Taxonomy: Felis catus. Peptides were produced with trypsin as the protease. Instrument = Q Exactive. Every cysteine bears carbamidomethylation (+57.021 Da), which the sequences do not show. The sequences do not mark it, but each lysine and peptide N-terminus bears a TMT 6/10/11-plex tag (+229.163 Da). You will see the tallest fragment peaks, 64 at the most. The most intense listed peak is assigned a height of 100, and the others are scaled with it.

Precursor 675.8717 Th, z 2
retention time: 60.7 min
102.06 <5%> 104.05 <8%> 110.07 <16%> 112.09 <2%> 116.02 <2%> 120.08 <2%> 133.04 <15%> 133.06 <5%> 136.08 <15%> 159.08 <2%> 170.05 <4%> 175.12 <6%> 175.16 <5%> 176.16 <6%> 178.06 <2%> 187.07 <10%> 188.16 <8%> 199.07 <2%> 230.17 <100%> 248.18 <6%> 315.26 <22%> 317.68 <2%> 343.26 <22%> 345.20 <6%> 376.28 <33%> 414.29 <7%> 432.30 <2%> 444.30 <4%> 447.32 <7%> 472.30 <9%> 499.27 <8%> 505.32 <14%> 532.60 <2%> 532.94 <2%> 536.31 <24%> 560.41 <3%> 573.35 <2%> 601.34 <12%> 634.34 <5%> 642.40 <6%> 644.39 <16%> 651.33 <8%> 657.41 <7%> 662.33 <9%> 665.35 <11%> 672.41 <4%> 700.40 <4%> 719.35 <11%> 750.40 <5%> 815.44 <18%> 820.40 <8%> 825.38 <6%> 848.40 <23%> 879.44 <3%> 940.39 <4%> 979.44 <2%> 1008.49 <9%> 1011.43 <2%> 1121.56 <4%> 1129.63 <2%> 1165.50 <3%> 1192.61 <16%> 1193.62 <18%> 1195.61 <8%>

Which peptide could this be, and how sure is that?
IEEVDCK [high, 99%]

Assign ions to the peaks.
230.17 is cleaved tag, 376.28 is y1, 536.31 is y2, 343.26 is b1, 315.26 is a1, 815.44 is b5, 133.04 is imm. C(cam), 601.34 is b3, 472.30 is b2, 1008.49 is y6, 651.33 is y3, 102.06 is imm. E, 750.40 is y4, 444.30 is a2, 700.40 is b4, 879.44 is y5, 573.35 is a3

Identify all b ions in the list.
b1, b2, b3, b4 and b5.

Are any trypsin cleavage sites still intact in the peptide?
It has none.

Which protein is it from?
Complement component C6 (C6, A0ABI7YTL9), residues 135 to 141.

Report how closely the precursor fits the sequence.
The deviation from the calculated m/z of 675.8706 is +1.6 ppm.